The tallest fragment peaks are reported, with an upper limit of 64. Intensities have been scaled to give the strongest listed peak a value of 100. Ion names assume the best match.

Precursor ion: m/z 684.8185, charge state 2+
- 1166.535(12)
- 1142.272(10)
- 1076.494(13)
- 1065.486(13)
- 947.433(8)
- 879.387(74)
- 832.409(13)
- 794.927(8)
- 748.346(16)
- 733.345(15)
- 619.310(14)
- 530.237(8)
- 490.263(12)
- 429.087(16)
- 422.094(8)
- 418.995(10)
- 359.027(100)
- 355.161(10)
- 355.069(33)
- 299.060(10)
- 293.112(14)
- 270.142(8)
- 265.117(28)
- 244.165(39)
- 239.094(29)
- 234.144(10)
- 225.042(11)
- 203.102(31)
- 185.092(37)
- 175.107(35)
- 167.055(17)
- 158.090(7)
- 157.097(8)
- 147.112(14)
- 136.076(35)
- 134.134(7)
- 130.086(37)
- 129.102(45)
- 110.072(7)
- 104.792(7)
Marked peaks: y1 +K 147.112, y2 +S 234.144, y4 +QQ 490.263, y5 +E 619.310, y6 +E 748.346, y9 +SVM 1065.486, y10 +T 1166.535, b2 +TT 203.102, b8 879.387, y1-18 129.102, y1-17 130.086, b2-18 185.092, a2 175.107
Candidates: {"TTTSVMEEQQSK": "very strong, 99%"}
PTMs: none
Elemental formula: C54H93N15O24S
Theoretical neutral mass: 1367.6239 Da
Precursor mass error: -1.0 ppm
Share of listed intensity explained: 42%
Neutral mass: 1367.622 Da

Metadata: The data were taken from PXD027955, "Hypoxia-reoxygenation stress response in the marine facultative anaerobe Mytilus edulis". Source species: Mytilus edulis. Sample conditions: material: digestive gland mitochondria; extract: phosphoprotein enrichment; treatment: hypoxia-reoxygenation (10 min anoxia, 15 min reoxygenation). Proteolytic enzyme: trypsin. Mass spectrometer: Q Exactive.